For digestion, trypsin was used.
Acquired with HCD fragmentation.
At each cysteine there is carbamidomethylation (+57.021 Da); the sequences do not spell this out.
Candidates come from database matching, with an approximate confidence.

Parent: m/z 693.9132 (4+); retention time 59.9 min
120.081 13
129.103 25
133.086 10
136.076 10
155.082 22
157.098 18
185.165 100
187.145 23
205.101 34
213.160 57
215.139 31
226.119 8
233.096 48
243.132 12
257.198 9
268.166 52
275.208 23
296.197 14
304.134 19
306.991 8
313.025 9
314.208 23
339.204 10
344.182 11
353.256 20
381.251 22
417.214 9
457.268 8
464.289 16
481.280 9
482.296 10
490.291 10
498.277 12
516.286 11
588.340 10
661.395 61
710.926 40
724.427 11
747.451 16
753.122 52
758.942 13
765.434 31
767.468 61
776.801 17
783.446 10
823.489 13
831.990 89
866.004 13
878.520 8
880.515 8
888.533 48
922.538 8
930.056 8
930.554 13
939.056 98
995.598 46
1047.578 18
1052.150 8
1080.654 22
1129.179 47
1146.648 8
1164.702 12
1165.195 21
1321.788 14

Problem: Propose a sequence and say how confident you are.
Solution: VLTMAPGLITLEIVPFRVAAYNKKK (0.99)

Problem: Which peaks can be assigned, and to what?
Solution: 120.08 F immonium, 129.10 y1-H2O, 136.08 Y immonium, 155.08 internal PG, 185.17 a2, 187.15 internal LT-CO, 205.10 internal TM-CO, 213.16 b2, 215.14 internal LT, 226.12 internal APG, 233.10 internal TM, 257.20 y2-H2O, 268.17 internal PGL, 275.21 y2, 296.20 b3-H2O, 304.13 internal TMA, 314.21 b3, 339.20 internal APGL, 344.18 internal TLE, 381.25 internal PGLI, 457.27 internal ITLE, 482.30 internal PGLIT, 498.28 b5-H2O, 516.29 b5, 661.40 y11++, 710.93 y12++, 753.12 y20+++, 765.43 b8-H2O, 767.47 y13++, 776.80 y21+++, 783.45 b8, 831.99 y14++, 878.52 b9-H2O, 888.53 y15++, 930.06 y16-H2O++, 930.55 y16-H2O++ isotope, 939.06 y16++, 995.60 y17++, 1052.15 y18++, 1080.65 y19++, 1129.18 y20++, 1164.70 y21++, 1165.20 y21++ isotope, 1321.79 y11

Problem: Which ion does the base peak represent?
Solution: It is a2 at m/z 185.165: the first 2 residues (VL), charge 1+, minus CO.

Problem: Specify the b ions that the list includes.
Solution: b2, b3, b5 and b8.

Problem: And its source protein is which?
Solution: Bifunctional 3'-phosphoadenosine 5'-phosphosulfate synthase 1 (PAPSS1, O43252), residues 545 to 569.

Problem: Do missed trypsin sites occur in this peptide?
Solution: Number missed: 3, directly after R17, K23 and K24.